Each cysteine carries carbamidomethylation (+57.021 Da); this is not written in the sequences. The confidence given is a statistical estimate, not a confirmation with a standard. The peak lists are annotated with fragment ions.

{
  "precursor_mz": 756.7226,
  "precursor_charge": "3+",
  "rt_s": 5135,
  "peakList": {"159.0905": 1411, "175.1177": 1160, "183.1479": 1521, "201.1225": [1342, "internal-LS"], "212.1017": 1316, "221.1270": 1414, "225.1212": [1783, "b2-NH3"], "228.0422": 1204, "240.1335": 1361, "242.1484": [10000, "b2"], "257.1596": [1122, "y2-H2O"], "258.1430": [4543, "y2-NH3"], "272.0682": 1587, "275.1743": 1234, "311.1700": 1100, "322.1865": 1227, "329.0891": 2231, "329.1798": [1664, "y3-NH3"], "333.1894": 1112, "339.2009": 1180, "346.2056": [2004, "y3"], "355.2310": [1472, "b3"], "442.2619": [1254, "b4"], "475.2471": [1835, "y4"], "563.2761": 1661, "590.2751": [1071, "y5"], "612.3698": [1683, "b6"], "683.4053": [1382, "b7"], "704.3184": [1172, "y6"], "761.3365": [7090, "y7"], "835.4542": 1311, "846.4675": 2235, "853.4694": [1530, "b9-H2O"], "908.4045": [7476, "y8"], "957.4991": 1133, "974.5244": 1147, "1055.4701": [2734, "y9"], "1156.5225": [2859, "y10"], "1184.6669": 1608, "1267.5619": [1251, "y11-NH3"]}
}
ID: LQLSGLASTLQTFFGNDEAQK, almost certain, 99%
Modifications: none | Matched intensity: 66% | Cleavages seen: 13 of 20 | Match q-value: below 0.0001 | From protein: AAA+ ATPase domain-containing protein (PTTT1_LOCUS27488, A0A8J9T7K3) | Residues: 279-299 | Organism: Phaeodactylum tricornutum | Observed mass: 2267.146 Da

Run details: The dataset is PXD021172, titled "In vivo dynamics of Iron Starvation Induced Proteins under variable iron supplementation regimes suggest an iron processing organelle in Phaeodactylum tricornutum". Sample organism: Phaeodactylum tricornutum. Conditions of this sample: material: cells. Peptides were generated by digestion with trypsin. Data acquired on Q Exactive Plus.